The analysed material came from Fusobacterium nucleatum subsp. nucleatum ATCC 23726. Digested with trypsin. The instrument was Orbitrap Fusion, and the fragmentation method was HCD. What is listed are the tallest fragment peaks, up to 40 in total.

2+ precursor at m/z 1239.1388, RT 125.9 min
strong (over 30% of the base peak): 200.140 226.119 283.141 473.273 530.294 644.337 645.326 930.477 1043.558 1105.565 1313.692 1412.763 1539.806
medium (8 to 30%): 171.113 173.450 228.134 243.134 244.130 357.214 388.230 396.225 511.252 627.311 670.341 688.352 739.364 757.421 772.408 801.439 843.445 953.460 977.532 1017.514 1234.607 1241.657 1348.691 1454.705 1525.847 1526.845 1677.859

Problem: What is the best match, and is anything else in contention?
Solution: KDIETTISEILEGGAYINGPQTK
Posterior probability: 99%
Also possible: none found

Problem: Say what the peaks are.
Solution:
  473.273 y4
  530.294 y5
  644.337 y6
  757.421 y7
  1105.565 y11
  1234.607 y12
  244.130 b2
  357.214 b3
  688.352 b6
  801.439 b7
  1017.514 b9
  627.311 y6-17
  226.119 b2-18
  670.341 b6-18
  1539.806 b15-18
  200.140 internal IN-28
  228.134 internal IN
  243.134 internal IE
  283.141 internal GPQ
Probably mixed in: VDPANIDEVIVGNVLSAGQAQGVGR (2+), giving y4 388.230, y8 772.408, y9 843.445, y10 930.477, b9 953.460, y11 1043.558, y14 1313.692, y15 1412.763, y16 1525.847